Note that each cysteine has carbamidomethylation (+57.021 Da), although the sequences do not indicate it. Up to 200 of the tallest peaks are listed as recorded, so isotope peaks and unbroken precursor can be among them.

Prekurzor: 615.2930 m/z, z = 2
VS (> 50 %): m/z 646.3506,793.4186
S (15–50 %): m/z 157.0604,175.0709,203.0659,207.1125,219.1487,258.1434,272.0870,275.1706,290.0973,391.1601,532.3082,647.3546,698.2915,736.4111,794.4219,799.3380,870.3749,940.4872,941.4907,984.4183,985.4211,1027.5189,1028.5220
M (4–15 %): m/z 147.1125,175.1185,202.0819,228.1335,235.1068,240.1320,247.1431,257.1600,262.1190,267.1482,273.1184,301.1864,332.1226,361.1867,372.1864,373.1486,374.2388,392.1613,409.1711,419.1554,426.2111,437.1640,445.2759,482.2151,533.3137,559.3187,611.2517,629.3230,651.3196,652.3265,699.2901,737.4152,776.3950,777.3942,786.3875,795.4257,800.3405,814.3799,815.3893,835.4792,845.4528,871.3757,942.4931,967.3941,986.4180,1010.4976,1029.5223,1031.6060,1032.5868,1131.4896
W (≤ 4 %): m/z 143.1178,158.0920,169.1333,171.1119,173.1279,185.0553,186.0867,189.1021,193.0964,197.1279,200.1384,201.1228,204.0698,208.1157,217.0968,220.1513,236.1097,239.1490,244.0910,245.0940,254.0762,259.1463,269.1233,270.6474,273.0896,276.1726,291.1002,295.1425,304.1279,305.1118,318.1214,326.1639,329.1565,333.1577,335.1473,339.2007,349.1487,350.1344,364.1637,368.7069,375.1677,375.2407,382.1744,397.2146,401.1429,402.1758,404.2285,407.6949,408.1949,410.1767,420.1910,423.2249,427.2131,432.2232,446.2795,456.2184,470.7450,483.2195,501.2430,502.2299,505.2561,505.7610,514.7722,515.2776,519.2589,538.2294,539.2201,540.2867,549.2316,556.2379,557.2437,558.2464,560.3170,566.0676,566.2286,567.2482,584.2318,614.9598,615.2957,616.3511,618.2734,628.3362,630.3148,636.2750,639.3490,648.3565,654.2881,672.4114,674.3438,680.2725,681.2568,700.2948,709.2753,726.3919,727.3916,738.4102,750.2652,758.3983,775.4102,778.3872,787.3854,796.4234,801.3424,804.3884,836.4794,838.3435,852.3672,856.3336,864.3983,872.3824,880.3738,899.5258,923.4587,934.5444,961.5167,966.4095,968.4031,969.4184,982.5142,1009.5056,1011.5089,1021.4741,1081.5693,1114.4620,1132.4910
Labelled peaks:
* 793.42 = y7
* 646.35 = y6
* 794.42 = y7 isotope
* 203.07 = b2
* 290.10 = b3
* 1027.52 = y9
* 207.11 = SF-CO internal
* 272.09 = b3-H2O
* 940.49 = y8
* 532.31 = y5
* 1028.52 = y9 isotope
* 258.14 = y2-NH3
* 275.17 = y2
* 647.35 = y6 isotope
* 175.07 = a2
* 941.49 = y8 isotope
* 374.24 = y3
* 419.16 = b4-H2O
* 235.11 = SF internal
* 147.11 = y1
* 795.43 = y7 2nd isotope
* 776.40 = y7-NH3
* 257.16 = y2-H2O
* 445.28 = y4
* 262.12 = FN internal
* 409.17 = a4
* 629.32 = y6-NH3
* 533.31 = y5 isotope
* 1010.50 = y9-NH3
* 228.13 = VQ internal
* 1029.52 = y9 2nd isotope
* 273.12 = NSA internal
* 942.49 = y8 2nd isotope
* 267.15 = FF-CO internal
* 372.19 = NSAV internal
* 777.39 = y7-NH3 isotope
* 332.12 = DSF-H2O internal
* 437.16 = b4
* 202.08 = NS internal
* 208.12 = SF-CO internal isotope
* 364.16 = SFF-H2O internal
* 273.09 = b3-H2O isotope
* 291.10 = b3 isotope
* 143.12 = AV-CO internal
* 204.07 = b2 isotope
* 648.36 = y6 2nd isotope
* 375.24 = y3 isotope
* 1011.51 = y9-NH3 isotope
* 566.23 = b5-H2O
* 796.42 = y7 3rd isotope
* 276.17 = y2 isotope
* 923.46 = y8-NH3
* 185.06 = b2-H2O
* 349.15 = FNS internal
* 556.24 = a5
* 350.13 = DSF internal
* 217.10 = SF-H2O internal
* 505.26 = y9-H2O 2+
* 505.76 = y9-H2O 2+ isotope
* 628.34 = y6-H2O
* 775.41 = y7-H2O
* 259.15 = y2-NH3 isotope
* 446.28 = y4 isotope
* 382.17 = SFF internal
* 515.28 = y5-NH3
* 1009.51 = y9-H2O
* 470.75 = y8 2+
* 680.27 = b6-H2O
* 295.14 = FF internal
* 200.14 = VQ-CO internal
* 615.30 = p 2+
* 397.21 = y7 2+
* 584.23 = b5
* 681.26 = b6-NH3
* 171.11 = AV internal
* 410.18 = a4 isotope
* 236.11 = SF internal isotope
Likeliest peptide: SDSFFNSAVQK
ID confidence: 99%
Also possible: none in contention
Mass error: -0.8 ppm; Intensity explained: 57%; Source protein: Dolichyl-diphosphooligosaccharide--protein glycosyltransferase 48 kDa subunit (DDOST, P39656); Position in protein: 265-275; Protein's organism: Homo sapiens; Precursor neutral mass: 1228.571 Da; Order taken from the database: S1-D2

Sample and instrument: The sample was obtained from Homo sapiens. Experimental condition: strain: NB4; material: cells; medium: RPMI-1640; method: label-free nanoLC-MS/MS, Q Exactive, Top10 HCD. Fragmentation = HCD.